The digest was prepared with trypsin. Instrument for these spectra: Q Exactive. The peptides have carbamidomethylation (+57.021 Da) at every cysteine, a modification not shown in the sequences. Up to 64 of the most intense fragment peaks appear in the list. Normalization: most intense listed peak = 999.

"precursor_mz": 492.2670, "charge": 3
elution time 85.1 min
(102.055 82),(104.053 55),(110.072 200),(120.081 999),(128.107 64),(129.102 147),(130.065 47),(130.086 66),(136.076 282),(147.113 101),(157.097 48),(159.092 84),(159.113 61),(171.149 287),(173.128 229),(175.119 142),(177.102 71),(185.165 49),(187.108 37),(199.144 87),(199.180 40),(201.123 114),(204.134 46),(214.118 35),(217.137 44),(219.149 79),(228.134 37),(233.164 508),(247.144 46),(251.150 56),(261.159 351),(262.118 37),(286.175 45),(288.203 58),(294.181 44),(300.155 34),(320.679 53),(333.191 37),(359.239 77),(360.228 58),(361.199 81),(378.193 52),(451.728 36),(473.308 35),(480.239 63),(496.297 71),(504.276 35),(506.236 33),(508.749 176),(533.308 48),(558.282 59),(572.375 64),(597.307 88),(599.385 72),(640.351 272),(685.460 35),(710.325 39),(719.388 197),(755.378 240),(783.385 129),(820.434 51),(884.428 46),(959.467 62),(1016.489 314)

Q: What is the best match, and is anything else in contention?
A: LFVVGGFDGSHALR, probability 99%

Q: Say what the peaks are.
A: 110.072 is imm(H); 120.081 is imm(F); 129.102 is int VG-CO; 157.097 is int VG; 171.149 is int VV-CO; 175.119 is y(1); 199.144 is int VV; 214.118 is int VGG; 219.149 is int FV-CO; 233.164 is a(2); 247.144 is int FV; 261.159 is b(2); 262.118 is int GGF; 288.203 is y(2); 320.679 is y(6)++; 359.239 is y(3); 360.228 is b(3); 378.193 is y(7)++; 451.728 is y(8)++; 480.239 is y(9)++; 496.297 is y(4); 508.749 is y(10)++; 558.282 is y(11)++; 640.351 is y(6); 755.378 is y(7); 884.428 is y(8)-H2O; 959.467 is y(9); 1016.489 is y(10)

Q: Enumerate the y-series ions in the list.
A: y1, y2, y3, y4, y6, y7, y8, y9, y10 and y11.

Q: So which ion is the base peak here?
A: Identity of m/z 120.081: imm(F) - the immonium ion of phenylalanine.

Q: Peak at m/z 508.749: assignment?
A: m/z: 508.749 | Ion: y(10)++ | Description: the last 10 residues (GGFDGSHALR), charge 2+